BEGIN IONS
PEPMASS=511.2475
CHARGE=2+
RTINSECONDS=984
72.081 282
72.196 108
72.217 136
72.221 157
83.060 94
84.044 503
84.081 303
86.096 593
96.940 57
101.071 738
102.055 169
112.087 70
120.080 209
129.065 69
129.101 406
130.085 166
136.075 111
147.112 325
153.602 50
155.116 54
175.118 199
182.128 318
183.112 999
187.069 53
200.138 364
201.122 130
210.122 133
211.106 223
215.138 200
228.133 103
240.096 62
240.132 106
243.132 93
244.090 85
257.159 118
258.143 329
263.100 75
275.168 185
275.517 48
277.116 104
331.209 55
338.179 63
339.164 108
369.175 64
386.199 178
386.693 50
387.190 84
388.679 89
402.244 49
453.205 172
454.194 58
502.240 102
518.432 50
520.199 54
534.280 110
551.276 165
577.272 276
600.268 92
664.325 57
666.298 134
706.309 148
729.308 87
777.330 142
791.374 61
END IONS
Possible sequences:
* QVQDFEQK (confidence 99%)
PTMs: none
Elemental formula: C44H68N12O16
Mass error: -7.0 ppm
Intensity explained: 58%
Taxon: Nitrospira moscoviensis
Residues whose order the peaks leave open: Q1-V2, F5-E6
Ion assignments: 72.081: immonium V | 84.044: immonium E-H2O | 84.081: immonium K-NH3 | 101.071: a1 | 102.055: immonium E | 120.080: immonium F | 129.101: y1-H2O | 130.085: y1-NH3 | 147.112: y1 | 200.138: a2 | 210.122: b2-H2O | 211.106: b2-NH3 | 228.133: b2 | 244.090: internal QD | 257.159: y2-H2O | 258.143: y2-NH3 | 263.100: internal DF | 275.168: y2 | 277.116: internal FE | 338.179: b3-H2O | 339.164: b3-NH3 | 386.199: y3-H2O | 387.190: y3-NH3 | 388.679: y6-H2O 2+ | 453.205: b4-H2O | 454.194: b4-NH3 | 502.240: parent-H2O 2+ | 520.199: internal QDFE | 551.276: y4 | 600.268: b5-H2O | 666.298: y5 | 729.308: b6-H2O | 777.330: y6-NH3

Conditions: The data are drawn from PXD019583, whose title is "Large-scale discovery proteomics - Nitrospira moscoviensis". The sample originates from Nitrospira moscoviensis. Sample conditions: run type: fraction series; strain: M-1; genome: NZ_CP011801.1; material: cells; medium: NOB mineral salts medium with nitrite; setting: membrane bioreactor, steady state; extract: soluble protein fraction, high pH reversed-phase fractionated; fraction: high pH fraction 1. Digestion protease: trypsin. Instrument used: Q Exactive.